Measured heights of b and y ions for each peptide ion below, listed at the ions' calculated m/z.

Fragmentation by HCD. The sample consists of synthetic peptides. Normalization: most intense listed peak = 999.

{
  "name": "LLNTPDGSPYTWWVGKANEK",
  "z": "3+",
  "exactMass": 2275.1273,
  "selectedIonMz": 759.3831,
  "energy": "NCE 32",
  "m_z": [147.113, 227.175, 276.155, 341.218, 373.214, 390.198, 442.266, 461.235, 559.293, 589.330, 609.817, 646.352, 739.875, 745.420, 783.391, 811.902, 869.415, 917.942, 931.500, 968.465, 1025.487, 1117.579, 1218.627, 1381.690, 1478.743],
  "rel": [120, 629, 30, 280, 30, 160, 180, 240, 60, 80, 30, 689, 380, 470, 30, 190, 130, 999, 440, 150, 90, 170, 130, 30, 200],
  "ion": ["y(1)", "b(2)", "y(2)", "b(3)", "y(7)²⁺", "y(3)", "b(4)", "y(4)", "y(9)²⁺", "y(5)", "y(10)²⁺", "y(6)", "y(12)²⁺", "y(7)", "y(13)²⁺", "y(14)²⁺", "y(15)²⁺", "y(16)²⁺", "y(8)", "y(17)²⁺", "y(18)²⁺", "y(9)", "y(10)", "y(11)", "y(12)"]
}

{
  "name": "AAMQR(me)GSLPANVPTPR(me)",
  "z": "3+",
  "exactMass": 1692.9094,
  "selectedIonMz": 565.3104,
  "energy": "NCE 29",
  "m_z": [189.135, 242.648, 286.187, 387.235, 415.221, 433.248, 463.747, 484.288, 499.266, 556.287, 572.297, 583.356, 605.822, 697.399, 710.905, 716.351, 768.436, 776.425, 829.435, 865.489, 997.525, 1111.568, 1210.636],
  "rel": [30, 120, 40, 30, 20, 110, 50, 999, 50, 100, 20, 60, 100, 150, 20, 70, 70, 50, 470, 110, 80, 170, 50],
  "ion": ["y(1)", "y(4)²⁺", "y(2)", "y(3)", "b(8)²⁺", "y(8)²⁺", "b(9)²⁺", "y(4)", "b(10)²⁺", "b(11)²⁺", "b(5)", "y(5)", "b(12)²⁺", "y(6)", "y(13)²⁺", "b(7)", "y(7)", "y(14)²⁺", "b(8)", "y(8)", "b(10)", "b(11)", "b(12)"]
}

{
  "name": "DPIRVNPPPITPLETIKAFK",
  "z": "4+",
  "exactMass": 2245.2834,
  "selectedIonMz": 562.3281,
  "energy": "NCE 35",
  "m_z": [147.113, 183.113, 213.087, 241.640, 294.181, 348.195, 349.546, 354.226, 365.218, 396.722, 418.747, 445.248, 453.275, 475.289, 482.272, 485.625, 493.313, 493.775, 517.976, 523.816, 550.317, 574.340, 581.341, 600.840, 606.397, 630.882, 679.408, 695.383, 707.445, 727.935, 776.461, 792.436, 836.488, 889.489, 949.572, 1046.625, 1147.672],
  "rel": [240, 30, 90, 30, 120, 799, 10, 40, 110, 340, 20, 170, 60, 30, 80, 160, 80, 60, 220, 350, 40, 350, 180, 30, 40, 30, 420, 999, 110, 490, 50, 30, 110, 30, 50, 220, 110],
  "ion": ["y(1)", "y(3)²⁺", "b(2)", "b(4)²⁺", "y(2)", "b(6)²⁺", "y(9)³⁺", "y(6)²⁺", "y(3)", "b(7)²⁺", "y(7)²⁺", "b(8)²⁺", "y(12)³⁺", "y(8)²⁺", "b(4)", "y(13)³⁺", "y(4)", "b(9)²⁺", "y(14)³⁺", "y(9)²⁺", "b(10)²⁺", "y(10)²⁺", "b(5)", "b(11)²⁺", "y(5)", "y(11)²⁺", "y(12)²⁺", "b(6)", "y(6)", "y(13)²⁺", "y(14)²⁺", "b(7)", "y(7)", "b(8)", "y(8)", "y(9)", "y(10)"]
}

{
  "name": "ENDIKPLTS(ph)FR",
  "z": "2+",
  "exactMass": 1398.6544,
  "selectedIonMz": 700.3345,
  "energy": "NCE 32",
  "m_z": [175.119, 244.093, 322.187, 359.120, 472.204, 800.370, 810.436, 928.465, 1041.549],
  "rel": [140, 70, 270, 999, 140, 340, 30, 80, 30],
  "ion": ["y(1)", "b(2)", "y(2)", "b(3)", "b(4)", "y(6)", "b(7)", "y(7)", "y(8)"]
}

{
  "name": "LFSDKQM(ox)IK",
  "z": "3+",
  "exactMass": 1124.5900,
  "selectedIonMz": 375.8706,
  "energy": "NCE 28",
  "m_z": [147.113, 260.197, 261.160, 332.197, 348.192, 389.710, 407.232, 433.226, 506.760, 535.291, 663.386, 778.413, 865.445],
  "rel": [450, 110, 80, 210, 20, 220, 120, 999, 759, 240, 180, 160, 160],
  "ion": ["y(1)", "y(2)", "b(2)", "y(5)²⁺", "b(3)", "y(6)²⁺", "y(3)", "y(7)²⁺", "y(8)²⁺", "y(4)", "y(5)", "y(6)", "y(7)"]
}

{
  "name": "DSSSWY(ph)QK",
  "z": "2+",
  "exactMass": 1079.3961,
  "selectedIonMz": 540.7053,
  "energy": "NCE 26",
  "m_z": [147.113, 203.066, 275.171, 290.098, 352.644, 377.130, 396.160, 439.676, 483.192, 518.201, 704.280, 791.312, 878.344, 965.376],
  "rel": [140, 500, 100, 50, 130, 30, 140, 300, 90, 689, 899, 999, 949, 10],
  "ion": ["y(1)", "b(2)", "y(2)", "b(3)", "y(4)²⁺", "b(4)", "y(5)²⁺", "y(6)²⁺", "y(7)²⁺", "y(3)", "y(4)", "y(5)", "y(6)", "y(7)"]
}

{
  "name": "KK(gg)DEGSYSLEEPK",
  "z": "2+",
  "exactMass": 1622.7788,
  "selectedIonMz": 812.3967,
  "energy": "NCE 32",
  "m_z": [147.113, 244.166, 371.240, 373.208, 486.267, 502.251, 615.310, 702.367, 748.349, 759.363, 922.427, 1009.458, 1122.543, 1138.526, 1251.585, 1253.553, 1380.628, 1495.691],
  "rel": [140, 999, 190, 80, 70, 70, 80, 70, 80, 40, 60, 210, 110, 80, 170, 260, 280, 80],
  "ion": ["y(1)", "y(2)", "b(2)", "y(3)", "b(3)", "y(4)", "b(4)", "y(6)", "y(12)²⁺", "b(6)", "b(7)", "b(8)", "b(9)", "y(10)", "b(10)", "y(11)", "b(11)", "y(12)"]
}

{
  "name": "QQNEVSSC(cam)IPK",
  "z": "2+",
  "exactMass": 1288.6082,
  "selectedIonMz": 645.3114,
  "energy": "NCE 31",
  "m_z": [147.113, 244.166, 257.124, 357.250, 371.167, 500.210, 517.280, 599.278, 604.312, 691.344, 790.413, 919.455, 1033.498],
  "rel": [100, 999, 120, 60, 20, 40, 60, 20, 160, 689, 400, 140, 360],
  "ion": ["y(1)", "y(2)", "b(2)", "y(3)", "b(3)", "b(4)", "y(4)", "b(5)", "y(5)", "y(6)", "y(7)", "y(8)", "y(9)"]
}